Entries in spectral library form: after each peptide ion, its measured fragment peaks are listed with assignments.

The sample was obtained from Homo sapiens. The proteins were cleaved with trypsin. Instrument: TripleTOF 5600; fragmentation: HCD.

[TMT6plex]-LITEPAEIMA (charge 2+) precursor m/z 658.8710
110.071 / 10
120.081 / 13
136.076 / 15
141.102 / 6 int(PA-CO)
142.086 / 5
156.123 / 3
159.092 / 12
169.097 / 10 int(PA)
169.134 / 7
173.150 / 5
175.119 / 10
178.335 / 19
183.150 / 5
186.153 / 5
188.159 / 3
197.129 / 4 int(IT-H2O)
215.140 / 3 int(IT)
217.136 / 7 int(IM-CO)
221.096 / 11 y2
229.167 / 4
230.170 / 67 whole tag
243.132 / 3 int(EI)
245.133 / 3 int(IM)
248.181 / 20
298.141 / 15 int(EPA)
315.260 / 12 a1
343.255 / 34 b1
351.732 / 3
376.277 / 22
428.346 / 5 a2
430.767 / 3
447.314 / 4
456.339 / 31 b2
471.314 / 5
473.329 / 10
490.304 / 4
504.303 / 12
512.302 / 3
539.373 / 7 b3-H2O
543.339 / 3
545.318 / 3
548.273 / 3
557.387 / 27 b3
560.844 / 12
570.376 / 4
588.324 / 3
610.376 / 6
630.386 / 3
631.379 / 6
642.408 / 5
668.419 / 12 b4-H2O
672.377 / 5
676.382 / 4
685.419 / 3
686.430 / 100 b4
687.831 / 4
743.416 / 3
783.480 / 11 b5
826.522 / 9 a6
854.520 / 32 b6
855.512 / 5
910.988 / 6
955.567 / 17 a7
983.562 / 44 b7
Est. probability: 0.99

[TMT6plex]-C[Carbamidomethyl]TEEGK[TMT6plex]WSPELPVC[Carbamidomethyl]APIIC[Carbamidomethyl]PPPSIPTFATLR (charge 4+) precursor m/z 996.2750
110.071 / 15
120.080 / 25 F immonium
133.043 / 19 C(cam) immonium
136.076 / 11
139.087 / 8
159.091 / 8 W immonium
167.082 / 15 int(SP-H2O)
169.133 / 22 int(PV-CO)
175.118 / 29 y1
178.322 / 12
178.341 / 74
183.149 / 39 int(LP-CO)
185.092 / 13 int(SP)
197.128 / 18 int(PV)
199.107 / 10 int(PT)
211.144 / 32 int(LP)
227.102 / 11 int(PE)
230.170 / 86 whole tag
248.181 / 27
266.151 / 15
282.144 / 15 int(PPS)
337.186 / 8
343.255 / 9
357.158 / 15 int(PVC[Carbamidomethyl])
362.207 / 10 a1
367.233 / 15
376.276 / 13
390.203 / 12 b1
395.231 / 10 int(PPSI)
428.192 / 9
464.287 / 8
582.310 / 15 b6^2+
600.346 / 26 y11^2+
661.351 / 8
675.353 / 19 b7^2+
704.876 / 9
709.863 / 20 b8-H2O^2+
718.867 / 45 b8^2+
749.337 / 11 b4
770.449 / 9
801.903 / 16
805.457 / 49 y7
817.918 / 33
831.422 / 11
831.914 / 100 b10^2+
873.397 / 8
874.461 / 27
888.457 / 51 b11^2+
888.958 / 72 b11^2+ isotope
889.938 / 9
918.538 / 9 y8
936.986 / 9 b12^2+
937.486 / 13 b12^2+ isotope
986.511 / 16 b13^2+
1005.584 / 8 y9
1021.536 / 10
1066.540 / 10 b14^2+
1067.022 / 9
1102.616 / 38 y10
1163.610 / 10 b6
1199.673 / 35 y11
1279.682 / 8 y12-NH3
1296.728 / 65 y12
1456.761 / 11 y13
Est. probability: 0.99

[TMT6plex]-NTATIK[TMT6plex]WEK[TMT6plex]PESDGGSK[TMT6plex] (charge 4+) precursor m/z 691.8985
110.071 / 15
136.076 / 4
155.126 / 4
156.123 / 5
169.134 / 3
173.150 / 10
175.119 / 6
178.332 / 13
186.153 / 12
188.160 / 5
198.087 / 4
214.119 / 6
229.168 / 3
230.170 / 100 whole tag
248.181 / 27
269.126 / 4
270.109 / 4
301.246 / 3
313.188 / 4
313.245 / 4
315.258 / 4
329.239 / 3
343.255 / 4
344.214 / 6 b1
345.225 / 4
355.200 / 3
376.277 / 19 y1
400.278 / 7
417.270 / 3 a2
445.265 / 4 b2
447.313 / 5
487.310 / 3
488.309 / 3 a3
513.361 / 7
516.299 / 7 b3
544.354 / 4 b6^2+
577.354 / 19 y4
578.350 / 4
617.349 / 11 b4
641.422 / 5
673.401 / 4
675.392 / 28
681.891 / 3 y9^2+
687.913 / 3
701.915 / 3 b8^2+
712.421 / 4 b5-H2O
730.435 / 6 b5
747.455 / 3
779.417 / 6 y6
788.480 / 3
800.465 / 9
845.494 / 4
851.396 / 3
870.493 / 5
932.563 / 4
1005.513 / 17 y8
1025.540 / 3
1074.631 / 4 y13^2+
1207.664 / 3
1208.667 / 4
1224.687 / 7
1225.688 / 9
1227.687 / 8
1247.685 / 3
Est. probability: 0.99

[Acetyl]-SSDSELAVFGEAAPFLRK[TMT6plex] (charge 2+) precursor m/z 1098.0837
110.071 / 8
120.081 / 11 F immonium
136.076 / 9
175.119 / 8
178.332 / 30
181.061 / 10
185.056 / 6 int(SD-H2O)
186.153 / 7
188.160 / 8
199.071 / 36 b2-H2O
203.066 / 23 int(SD)
217.082 / 25 b2
217.134 / 10 int(PF-CO)
230.170 / 100 whole tag
245.129 / 15 int(PF)
248.181 / 20
258.108 / 6 int(GEA)
268.093 / 8
272.088 / 47 int(SDS-H2O)
290.099 / 13 int(SDS)
296.089 / 15
314.099 / 48 b3-H2O
330.167 / 8 int(SEL)
332.110 / 34 b3
334.140 / 7 int(FGE)
358.215 / 7 int(PFL)
365.110 / 16
373.137 / 11
376.277 / 53 y1
383.120 / 23
391.147 / 8 a4
401.131 / 66 b4-H2O
419.142 / 29 b4
445.296 / 8
512.165 / 9
515.357 / 6 y2-NH3
530.174 / 59 b5-H2O
532.326 / 7
536.310 / 15
548.185 / 25 b5
628.437 / 10 y3-NH3
661.268 / 12 b6
674.399 / 10
718.434 / 6
725.372 / 8
860.472 / 12
869.424 / 7
872.556 / 36 y5-NH3
889.586 / 18 y5
943.593 / 8 y6-NH3
960.625 / 7 y6
983.466 / 11
1007.529 / 15
1014.634 / 6 y7-NH3
1031.658 / 18 y7
1080.485 / 6
1081.466 / 6
1106.603 / 7
1200.688 / 8 y9-NH3
1217.720 / 24 y9
1347.771 / 7 y10-NH3
1364.788 / 34 y10
1463.854 / 11 y11
1534.899 / 9 y12
Est. probability: 0.99